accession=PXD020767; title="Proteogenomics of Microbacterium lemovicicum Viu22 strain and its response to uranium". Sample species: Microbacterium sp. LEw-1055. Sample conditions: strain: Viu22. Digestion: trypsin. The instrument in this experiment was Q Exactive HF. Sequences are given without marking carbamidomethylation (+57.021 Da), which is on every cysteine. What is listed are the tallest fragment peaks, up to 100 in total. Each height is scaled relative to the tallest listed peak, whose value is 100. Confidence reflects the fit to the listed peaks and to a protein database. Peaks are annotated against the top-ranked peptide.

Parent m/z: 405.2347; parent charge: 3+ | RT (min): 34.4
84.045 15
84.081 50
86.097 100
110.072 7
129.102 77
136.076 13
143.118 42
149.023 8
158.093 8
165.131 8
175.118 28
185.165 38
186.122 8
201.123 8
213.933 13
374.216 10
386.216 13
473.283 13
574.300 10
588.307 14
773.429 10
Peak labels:
175.118: y1
374.216: y4
473.283: y5
588.307: y6
773.429: y8
158.093: y1-NH3
185.165: a2
186.122: internal GK
84.045: Imm-E-H2O
84.081: Imm-K-NH3
86.097: Imm-L/I
Potential peptides: {"LVEVGKDVAAGR": "fairly high, 90%"}
Mods: none
Molecular formula: C52H92N16O17
Theoretical neutral mass: 1212.6826 Da
Error: -0.3 ppm
Bond coverage: 5 of 11
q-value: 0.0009
Observed mass: 1212.682 Da